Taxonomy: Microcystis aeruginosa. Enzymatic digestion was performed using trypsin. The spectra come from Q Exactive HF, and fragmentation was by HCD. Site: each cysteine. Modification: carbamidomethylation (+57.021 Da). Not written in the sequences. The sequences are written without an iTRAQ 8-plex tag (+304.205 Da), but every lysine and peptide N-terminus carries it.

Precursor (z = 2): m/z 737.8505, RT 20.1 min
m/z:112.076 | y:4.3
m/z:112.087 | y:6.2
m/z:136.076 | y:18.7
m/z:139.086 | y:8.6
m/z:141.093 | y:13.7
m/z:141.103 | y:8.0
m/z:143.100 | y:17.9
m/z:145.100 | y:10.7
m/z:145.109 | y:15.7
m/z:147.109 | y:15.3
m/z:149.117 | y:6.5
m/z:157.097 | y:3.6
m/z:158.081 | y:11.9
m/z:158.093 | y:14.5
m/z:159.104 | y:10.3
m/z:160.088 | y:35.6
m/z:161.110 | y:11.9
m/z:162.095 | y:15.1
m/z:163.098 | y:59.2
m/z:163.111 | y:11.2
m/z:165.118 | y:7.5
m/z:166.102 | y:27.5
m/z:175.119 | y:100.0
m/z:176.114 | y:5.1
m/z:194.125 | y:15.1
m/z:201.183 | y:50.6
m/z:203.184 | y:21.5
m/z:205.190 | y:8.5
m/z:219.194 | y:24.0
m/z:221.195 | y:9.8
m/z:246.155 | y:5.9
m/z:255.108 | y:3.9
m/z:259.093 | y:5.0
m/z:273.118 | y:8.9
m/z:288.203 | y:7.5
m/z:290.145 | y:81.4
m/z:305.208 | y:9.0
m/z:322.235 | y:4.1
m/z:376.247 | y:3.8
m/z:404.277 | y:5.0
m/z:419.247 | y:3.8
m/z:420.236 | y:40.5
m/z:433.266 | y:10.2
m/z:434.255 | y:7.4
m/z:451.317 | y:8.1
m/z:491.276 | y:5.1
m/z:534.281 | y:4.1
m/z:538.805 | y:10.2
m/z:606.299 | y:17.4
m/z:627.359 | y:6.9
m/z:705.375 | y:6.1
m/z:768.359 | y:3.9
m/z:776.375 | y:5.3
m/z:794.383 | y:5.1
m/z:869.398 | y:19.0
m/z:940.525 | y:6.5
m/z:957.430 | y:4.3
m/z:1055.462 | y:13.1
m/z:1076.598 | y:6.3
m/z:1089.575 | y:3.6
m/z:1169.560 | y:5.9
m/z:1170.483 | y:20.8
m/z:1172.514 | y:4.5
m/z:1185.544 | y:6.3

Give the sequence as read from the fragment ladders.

The precursor sits at m/z 737.8505 with charge 2+, so the neutral mass is 1473.686 Da.

y ladder as read from the C-terminus, with water plus a proton (19.018) as the base:
y1 175.119: +156.101 = R
y2 290.145: +115.026 = D
y? 768.359: +478.214 = a stretch of undetermined residues
y? 869.398: +101.039 = T
y? 1055.462: +186.064 = a gap (could be W, or A + D, or E + G, in either order)
Gap from the last y ion to MH+: 419.23 = D with the terminal +304.21

b series from the N-terminal end, starting value H+ (1.007):
b1 420.236: +419.229 = D with the terminal +304.21
b2 491.276: +71.040 = A
b3 606.299: +115.023 = D
b5 794.383: +188.084 = a gap (could be S + T, in either order)
b6 957.430: +163.047 = Y
b8 1185.544: +228.114 = a gap (could be D + L/I, or E + V, in either order)
Going from the last b ion to the whole peptide (MH+ minus water): 271.14 = a gap (could be D + R, in either order)

From b 794.383, y 768.359 and the neutral mass: 87.04 = S

Partial sequence: DADTSY<gap 228.114>DR.

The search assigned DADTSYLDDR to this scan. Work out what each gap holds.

228.114 = LD (calculated 228.111)
Total: 1473.689 Da calculated, 1473.686 Da from the precursor.

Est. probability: 0.99
Fragment assignments: y1 = 175.12, y2 = 290.15, b1 = 420.24, y7 = 869.40, imm. Y = 136.08, b3 = 606.30, y1-NH3 = 158.09, y9 = 1055.46, y2-NH3 = 273.12, b8 = 1185.54, imm. R-NH3 = 112.09, b5-H2O = 776.38, b5 = 794.38, b2 = 491.28, b6 = 957.43, y6 = 768.36